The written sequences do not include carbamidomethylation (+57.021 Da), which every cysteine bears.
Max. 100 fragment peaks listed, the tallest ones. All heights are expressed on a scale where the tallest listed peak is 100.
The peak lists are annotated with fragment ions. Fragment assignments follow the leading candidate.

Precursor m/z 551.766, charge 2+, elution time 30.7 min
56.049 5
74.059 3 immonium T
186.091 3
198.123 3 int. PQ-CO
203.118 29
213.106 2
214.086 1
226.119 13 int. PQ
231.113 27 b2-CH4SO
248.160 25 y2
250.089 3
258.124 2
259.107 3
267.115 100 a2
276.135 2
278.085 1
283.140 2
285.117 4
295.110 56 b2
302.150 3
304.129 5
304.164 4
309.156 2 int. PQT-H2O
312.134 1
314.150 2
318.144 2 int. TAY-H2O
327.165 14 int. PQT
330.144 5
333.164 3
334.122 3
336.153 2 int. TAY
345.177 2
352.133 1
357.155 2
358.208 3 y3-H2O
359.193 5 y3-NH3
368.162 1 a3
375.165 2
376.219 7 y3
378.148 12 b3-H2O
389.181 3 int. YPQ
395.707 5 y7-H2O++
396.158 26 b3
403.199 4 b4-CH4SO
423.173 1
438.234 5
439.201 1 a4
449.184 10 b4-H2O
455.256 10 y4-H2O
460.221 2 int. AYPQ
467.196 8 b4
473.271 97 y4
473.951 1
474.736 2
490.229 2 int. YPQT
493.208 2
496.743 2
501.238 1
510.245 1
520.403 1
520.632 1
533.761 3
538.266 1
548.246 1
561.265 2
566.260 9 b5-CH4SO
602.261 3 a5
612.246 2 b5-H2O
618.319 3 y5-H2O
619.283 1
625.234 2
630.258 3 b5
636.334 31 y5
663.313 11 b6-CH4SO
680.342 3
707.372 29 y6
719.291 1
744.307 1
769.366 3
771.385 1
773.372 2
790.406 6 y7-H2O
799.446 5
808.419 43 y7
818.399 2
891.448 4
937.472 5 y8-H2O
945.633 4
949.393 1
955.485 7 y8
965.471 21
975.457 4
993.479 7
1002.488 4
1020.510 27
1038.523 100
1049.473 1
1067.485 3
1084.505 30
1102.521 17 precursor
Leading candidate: M[Oxidation]FTAYPQTK (0.99)
Theoretical neutral mass: 1101.5165 Da
Bonds covered: 7 of 8
Residues the ladder does not order: T8-K9

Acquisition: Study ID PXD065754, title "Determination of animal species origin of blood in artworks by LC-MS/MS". The peptides result from digestion with trypsin. Data acquired on timsTOF HT.